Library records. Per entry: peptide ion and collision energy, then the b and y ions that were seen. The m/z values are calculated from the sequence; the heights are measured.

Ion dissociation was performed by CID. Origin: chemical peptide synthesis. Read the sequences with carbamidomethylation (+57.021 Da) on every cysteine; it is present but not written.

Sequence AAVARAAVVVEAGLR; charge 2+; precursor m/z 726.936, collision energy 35
242.1499 6 b3
288.2030 2 y2
313.1870 5 b4
345.2245 3 y3
355.7190 3 b8 2+
405.2532 3 b9 2+
416.2616 73 y4
454.7874 5 b10 2+
469.2881 18 b5
519.3087 3 b11 2+
540.3253 5 b6
545.3042 9 y5
554.8273 4 b12 2+
570.8460 6 y11 2+
583.3380 3 b13 2+
606.3646 6 y12 2+
611.3624 9 b7
639.8801 3 b14 2+
644.3726 20 y6
655.8988 5 y13 2+
691.4174 7 y14 2+
710.4308 27 b8
743.4410 34 y7
809.4992 23 b9
842.5094 28 y8
908.5676 25 b10
913.5466 36 y9
984.5837 61 y10
1037.6102 100 b11
1108.6473 15 b12
1165.6688 18 b13
1278.7528 22 b14

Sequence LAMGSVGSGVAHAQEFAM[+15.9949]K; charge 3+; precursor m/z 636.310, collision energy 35
185.1284 1 b2
460.2224 2 b5
489.2291 2 y8 2+
512.2537 1 y4
524.7477 2 y9 2+
559.2908 7 b6
574.2819 1 y10 2+
602.7926 6 y11 2+
616.3123 2 b7
646.3086 7 y12 2+
674.8193 70 y13 2+
703.3444 2 b8
724.3536 25 y14 2+
767.8696 20 y15 2+
769.3549 2 y6
796.3803 61 y16 2+
861.9005 100 y17 2+
897.4191 13 y18 2+

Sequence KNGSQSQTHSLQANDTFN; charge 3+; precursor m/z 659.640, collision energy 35
280.1292 3 y2
496.2038 1 y4
584.7889 2 b11 2+
602.2892 1 b6
610.2467 22 y5
648.8182 8 b12 2+
681.2839 2 y6
684.3367 5 b13 2+
741.3582 7 b14 2+
798.8717 6 b15 2+
849.3955 34 b16 2+
922.9297 100 b17 2+
924.9090 2 y17 2+

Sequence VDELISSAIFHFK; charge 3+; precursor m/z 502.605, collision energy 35
215.1026 11 b2
294.1812 2 y2
344.1452 4 b3
346.2000 1 y5 2+
381.7185 1 y6 2+
425.2345 2 y7 2+
431.2401 1 y3
457.2293 4 b4
468.7505 16 y8 2+
525.2925 32 y9 2+
570.3134 2 b5
578.3085 4 y4
581.8346 10 y10 2+
646.3559 100 y11 2+
691.3926 3 y5
703.8694 64 y12 2+
762.4297 1 y6
849.4617 2 y7
936.4938 3 y8

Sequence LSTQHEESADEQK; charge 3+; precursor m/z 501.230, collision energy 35
201.1234 9 b2
275.1714 3 y2
404.2140 6 y3
413.1905 3 b7 2+
519.2409 6 y4
536.7307 6 y9 2+
549.7385 6 b10 2+
590.2780 6 y5
600.7600 6 y10 2+
614.2598 6 b11 2+
651.2839 84 y11 2+
677.3101 25 y6
678.2891 6 b12 2+
694.7999 100 y12 2+

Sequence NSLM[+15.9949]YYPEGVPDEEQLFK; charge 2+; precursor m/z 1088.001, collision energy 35
462.2017 2 b4
625.2650 4 b5
664.3665 2 y5
788.3284 22 b6
793.4091 2 y6
930.9216 5 y15 2+
987.4637 4 y16 2+
1005.4888 68 y8
1014.4237 4 b8
1071.4452 2 b9
1104.5571 3 y9
1161.5786 10 y10
1170.5135 31 b10
1290.6212 2 y11
1387.6740 100 y12
1550.7373 12 y13
1713.8007 5 y14

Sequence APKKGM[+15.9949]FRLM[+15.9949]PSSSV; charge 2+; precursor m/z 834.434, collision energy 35
425.2871 8 b4
466.7604 8 b8 2+
476.2351 50 y5
686.3416 33 y12 2+
688.8625 8 b12 2+
732.3785 8 b13 2+
750.3891 100 y13 2+
775.8945 17 b14 2+
776.4124 25 b7
798.9155 8 y14 2+
1039.5240 8 y9
1192.6329 42 b10
1243.5809 42 y11
1371.6759 17 y12

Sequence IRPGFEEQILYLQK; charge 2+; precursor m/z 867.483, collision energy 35
270.1924 9 b2
275.1714 5 y2
388.2554 19 y3
479.2431 10 b8 2+
535.7851 35 b9 2+
551.3188 31 y4
571.3351 4 b5
592.3271 31 b10 2+
664.4028 23 y5
673.8588 58 b11 2+
700.3777 16 b6
730.4008 12 b12 2+
732.8903 15 y12 2+
777.4869 7 y6
794.4301 16 b13 2+
810.9409 6 y13 2+
829.4203 18 b7
905.5455 7 y7
957.4789 27 b8
1034.5880 11 y8
1070.5629 54 b9
1163.6306 3 y9
1183.6470 100 b10
1310.6991 1 y10
1346.7103 85 b11
1367.7206 1 y11
1459.7944 81 b12
1464.7733 46 y12
1587.8529 32 b13

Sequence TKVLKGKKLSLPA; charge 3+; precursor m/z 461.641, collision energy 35
187.1077 35 y2
230.1499 12 b2
285.7023 1 b5 2+
300.1918 2 y3
314.7050 1 y6 2+
329.2183 6 b3
378.7525 1 y7 2+
407.2633 7 y8 2+
442.3024 9 b4
471.3108 3 y9 2+
498.8500 2 b9 2+
527.8528 18 y10 2+
542.3661 3 b10 2+
570.3973 5 b5
577.3870 84 y11 2+
598.9081 100 b11 2+
627.4188 7 b6
628.4028 5 y6
641.4344 6 y12 2+
647.4344 5 b12 2+
755.5138 6 b7
756.4978 3 y7
813.5193 3 y8

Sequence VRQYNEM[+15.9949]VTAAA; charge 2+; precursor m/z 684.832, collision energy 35
232.1292 1 y3
256.1768 1 b2
333.1768 4 y4
384.2354 1 b3
432.2453 1 y5
518.7477 2 b8 2+
547.2987 2 b4
569.2715 9 b9 2+
579.2807 2 y6
604.7900 61 b10 2+
635.2982 1 y11 2+
640.3086 100 b11 2+
661.3416 4 b5
708.3232 1 y7
790.3842 2 b6
937.4196 5 b7
1036.4880 14 b8
1113.4882 2 y10
1137.5358 10 b9
1208.5729 7 b10

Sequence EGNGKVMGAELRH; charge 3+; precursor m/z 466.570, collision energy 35
156.0768 60 y1
187.0713 2 b2
213.1346 24 y3 2+
243.6190 7 b5 2+
277.6559 24 y4 2+
293.1532 3 b6 2+
301.1143 3 b3
312.1779 36 y2
313.1745 45 y5 2+
341.6852 69 y6 2+
358.1357 3 b4
358.6734 5 b7 2+
407.2054 72 y7 2+
422.7027 3 b9 2+
425.2619 97 y3
456.7396 69 y8 2+
486.2307 3 b5
487.2240 5 b10 2+
520.7871 26 y9 2+
543.7661 3 b11 2+
549.2979 60 y10 2+
554.3045 100 y4
585.2991 7 b6
606.3193 36 y11 2+
621.8166 88 b12 2+
625.3416 28 y5
634.8300 26 y12 2+
682.3631 78 y6
716.3396 5 b7
773.3610 3 b8
813.4036 5 y7
844.3982 2 b9

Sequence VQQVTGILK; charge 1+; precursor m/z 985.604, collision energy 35
356.1928 26 b3
373.2809 3 y3
430.3024 36 y4
455.2613 10 b4
531.3501 72 y5
556.3090 7 b5
613.3304 30 b6
630.4185 33 y6
726.4145 100 b7
758.4771 34 y7
839.4985 59 b8
886.5356 9 y8

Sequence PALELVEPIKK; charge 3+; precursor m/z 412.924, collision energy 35
147.1128 3 y1
169.0972 11 b2
243.1759 25 y4 2+
275.2078 4 y2
282.1812 10 b3
307.6972 1 y5 2+
357.2314 11 y6 2+
388.2918 6 y3
478.2948 7 y8 2+
485.3446 100 y4
524.3079 79 b5
534.8368 28 y9 2+
545.8290 10 b10 2+
570.3553 17 y10 2+
614.3872 28 y5
623.3763 36 b6
713.4556 4 y6
752.4189 7 b7

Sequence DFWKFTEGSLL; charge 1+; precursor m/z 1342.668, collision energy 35
449.1819 9 b3
577.2769 8 b4
619.3297 2 y6
724.3453 37 b5
766.3981 6 y7
825.3930 21 b6
894.4931 24 y8
954.4356 54 b7
1011.4570 15 b8
1080.5724 48 y9
1098.4891 26 b9
1211.5731 100 b10
1227.6409 27 y10